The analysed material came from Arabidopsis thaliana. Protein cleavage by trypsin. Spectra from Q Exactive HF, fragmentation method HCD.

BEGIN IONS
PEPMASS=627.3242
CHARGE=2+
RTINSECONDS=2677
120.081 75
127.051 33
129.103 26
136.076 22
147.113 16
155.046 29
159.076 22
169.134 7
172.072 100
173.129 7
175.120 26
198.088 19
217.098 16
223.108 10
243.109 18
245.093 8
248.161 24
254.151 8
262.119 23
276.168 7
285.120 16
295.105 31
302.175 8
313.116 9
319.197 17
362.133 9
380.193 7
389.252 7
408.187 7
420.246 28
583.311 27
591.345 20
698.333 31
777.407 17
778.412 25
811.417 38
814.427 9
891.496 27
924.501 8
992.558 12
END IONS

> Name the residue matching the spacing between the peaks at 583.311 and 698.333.
The residue matching the gap of 115.022 is aspartate (D), residue mass 115.027.

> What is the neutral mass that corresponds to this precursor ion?
1252.634 Da, obtained as 2 × (m/z − 1.00728).

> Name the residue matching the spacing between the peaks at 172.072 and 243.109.
The spacing of 71.037 matches alanine (A), whose residue mass is 71.037.

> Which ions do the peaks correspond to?
y1-H2O = 129.103 | Imm-Y = 136.076 | y1 = 147.113 | b2-NH3 = 155.046 | int. AS = 159.076 | b2 = 172.072 | b3 = 243.109 | y2 = 248.161 | y3-NH3 = 302.175 | b4-NH3 = 313.116 | y3 = 319.197 | y4 = 420.246 | y5 = 583.311 | y6 = 698.333 | y7 = 811.417 | y8 = 924.501

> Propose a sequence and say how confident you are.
{"GNASLLDYTATK": "99%"}

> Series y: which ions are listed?
y1, y2, y3, y4, y5, y6, y7 and y8.

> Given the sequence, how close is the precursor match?
The calculated m/z equals 627.3222; accordingly, the error equals +3.1 ppm.